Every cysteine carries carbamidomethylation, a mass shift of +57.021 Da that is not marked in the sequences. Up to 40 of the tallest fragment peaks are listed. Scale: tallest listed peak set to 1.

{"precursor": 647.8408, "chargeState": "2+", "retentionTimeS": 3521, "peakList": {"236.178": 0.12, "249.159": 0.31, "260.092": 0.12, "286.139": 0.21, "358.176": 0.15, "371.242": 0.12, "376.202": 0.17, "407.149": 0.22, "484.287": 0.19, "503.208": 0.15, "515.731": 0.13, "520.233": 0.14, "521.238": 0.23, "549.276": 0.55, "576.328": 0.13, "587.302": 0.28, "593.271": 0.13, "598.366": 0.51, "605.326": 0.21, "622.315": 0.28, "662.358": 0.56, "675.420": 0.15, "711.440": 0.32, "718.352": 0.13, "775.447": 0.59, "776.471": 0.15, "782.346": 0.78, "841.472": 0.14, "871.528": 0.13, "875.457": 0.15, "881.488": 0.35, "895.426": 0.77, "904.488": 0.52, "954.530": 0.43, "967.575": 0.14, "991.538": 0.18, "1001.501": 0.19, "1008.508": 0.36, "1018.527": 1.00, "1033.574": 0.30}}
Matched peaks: 549.276 (y4); 662.358 (y5 +I); 775.447 (y6 +I); 904.488 (y7 +E); 1018.527 (y8 +N); 520.233 (b4); 598.366 (y5-CH4SO); 711.440 (y6-CH4SO); 954.530 (y8-CH4SO); 1001.501 (y8-NH3); 503.208 (b4-NH3); 249.159 (a2); 407.149 (int(YNE))
Leading candidate: LYNEIINLM(ox)R
Conf.: very strong
Alternative assignments: none found
Modifications: oxidation on M9
Theoretical neutral mass: 1293.6751 Da
Error: -6.2 ppm
Explained intensity: 47%
Bonds covered: 5 of 9
Residues the ladder does not order: L1-Y2, N7-R10

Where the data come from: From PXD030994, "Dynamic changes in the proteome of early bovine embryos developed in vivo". This sample is of Bos taurus origin. Sample conditions: strain: Holstein (donor dams); material: pooled embryos; setting: developed in vivo; time: blastocyst. Cleaved with trypsin. The peptides were measured on timsTOF Pro.